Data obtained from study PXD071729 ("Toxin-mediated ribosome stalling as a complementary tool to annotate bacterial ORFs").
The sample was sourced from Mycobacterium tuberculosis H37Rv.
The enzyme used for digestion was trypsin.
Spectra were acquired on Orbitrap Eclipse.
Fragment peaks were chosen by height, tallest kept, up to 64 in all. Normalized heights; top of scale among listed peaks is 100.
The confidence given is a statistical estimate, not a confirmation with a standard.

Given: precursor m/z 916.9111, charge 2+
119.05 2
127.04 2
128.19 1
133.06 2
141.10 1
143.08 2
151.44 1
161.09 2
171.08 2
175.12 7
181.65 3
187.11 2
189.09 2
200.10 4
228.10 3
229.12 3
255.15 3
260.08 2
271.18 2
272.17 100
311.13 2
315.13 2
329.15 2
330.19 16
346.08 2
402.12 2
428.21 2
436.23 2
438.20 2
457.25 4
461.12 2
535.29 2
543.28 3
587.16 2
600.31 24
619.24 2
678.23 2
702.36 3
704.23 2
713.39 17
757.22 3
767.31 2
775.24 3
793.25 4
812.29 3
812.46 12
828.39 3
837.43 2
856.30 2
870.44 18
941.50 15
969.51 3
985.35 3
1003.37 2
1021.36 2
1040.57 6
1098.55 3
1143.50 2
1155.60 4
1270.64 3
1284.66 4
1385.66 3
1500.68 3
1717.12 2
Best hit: STGSDDDDVEVIGGVDPR (99%)
Explained intensity: 65%; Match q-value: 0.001; Protein match: Bacterial proteasome activator (bpa, P9WKX3); Observed mass: 1831.808 Da; Peptide ends: one end was not made by the enzyme
Assignments:
175.12 y(1)
272.17 y(2)
543.28 y(5)
600.31 y(6)
713.39 y(7)
812.46 y(8)
941.50 y(9)
1040.57 y(10)
1155.60 y(11)
1270.64 y(12)
1385.66 y(13)
1500.68 y(14)
189.09 b(2)
793.25 b(8)
1021.36 b(10)
255.15 y(2)-NH3
171.08 b(2)-H2O
228.10 b(3)-H2O
315.13 b(4)-H2O
775.24 b(8)-H2O
161.09 a(2)
229.12 internal VE
329.15 internal GGVD
461.12 internal DDDD